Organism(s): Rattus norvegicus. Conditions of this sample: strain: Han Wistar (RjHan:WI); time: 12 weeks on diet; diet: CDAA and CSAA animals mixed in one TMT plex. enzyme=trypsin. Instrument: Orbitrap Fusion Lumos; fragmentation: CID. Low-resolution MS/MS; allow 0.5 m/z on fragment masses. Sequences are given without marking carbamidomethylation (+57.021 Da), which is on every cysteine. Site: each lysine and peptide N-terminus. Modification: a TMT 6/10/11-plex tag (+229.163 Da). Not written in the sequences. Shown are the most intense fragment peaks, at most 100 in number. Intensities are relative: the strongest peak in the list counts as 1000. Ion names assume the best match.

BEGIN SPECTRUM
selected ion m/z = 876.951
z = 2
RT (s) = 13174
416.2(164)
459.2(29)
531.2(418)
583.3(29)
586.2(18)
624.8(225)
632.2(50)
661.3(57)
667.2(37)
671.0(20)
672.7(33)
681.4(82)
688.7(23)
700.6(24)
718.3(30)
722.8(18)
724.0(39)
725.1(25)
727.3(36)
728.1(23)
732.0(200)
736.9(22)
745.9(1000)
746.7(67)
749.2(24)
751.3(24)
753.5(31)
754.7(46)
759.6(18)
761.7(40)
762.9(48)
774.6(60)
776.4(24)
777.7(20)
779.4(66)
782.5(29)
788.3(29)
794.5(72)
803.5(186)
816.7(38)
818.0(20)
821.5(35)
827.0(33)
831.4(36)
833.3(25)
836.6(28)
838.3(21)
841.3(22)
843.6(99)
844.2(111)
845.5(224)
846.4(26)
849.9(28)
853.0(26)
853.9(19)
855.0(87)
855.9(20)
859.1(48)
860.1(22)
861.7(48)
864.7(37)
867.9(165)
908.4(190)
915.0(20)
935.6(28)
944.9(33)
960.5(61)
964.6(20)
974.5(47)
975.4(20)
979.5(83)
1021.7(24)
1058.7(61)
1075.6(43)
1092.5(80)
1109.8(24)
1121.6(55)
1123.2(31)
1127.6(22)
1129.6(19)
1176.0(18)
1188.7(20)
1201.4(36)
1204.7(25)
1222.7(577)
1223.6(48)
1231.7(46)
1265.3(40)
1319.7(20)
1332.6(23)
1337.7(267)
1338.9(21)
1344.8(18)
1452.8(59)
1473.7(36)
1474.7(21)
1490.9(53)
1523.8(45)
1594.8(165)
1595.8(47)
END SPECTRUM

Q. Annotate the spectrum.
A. 416.2: b(2), 531.2: b(3), 624.8: b(9)++, 632.2: b(4), 661.3: y(5), 681.4: b(10)++, 745.9: b(11)++, 751.3: a(5), 779.4: b(5), 845.5: y(7), 846.4: y(7) isotope, 867.9: prec-H2O++, 908.4: b(6), 974.5: y(8), 975.4: y(8) isotope, 979.5: b(7), 1092.5: b(8), 1121.6: y(9), 1204.7: y(10)-H2O, 1222.7: y(10), 1223.6: y(10) isotope, 1231.7: b(9)-NH3, 1319.7: y(11)-H2O, 1337.7: y(11), 1338.9: y(11) isotope, 1344.8: b(10)-NH3, 1452.8: y(12), 1473.7: b(11)-NH3, 1474.7: b(11)-NH3 isotope, 1490.9: b(11)

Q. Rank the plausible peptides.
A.
#1 ADDTFEALRIEPF (0.99)

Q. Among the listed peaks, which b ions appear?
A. b2, b3, b4, b5, b6, b7, b8, b9, b10 and b11.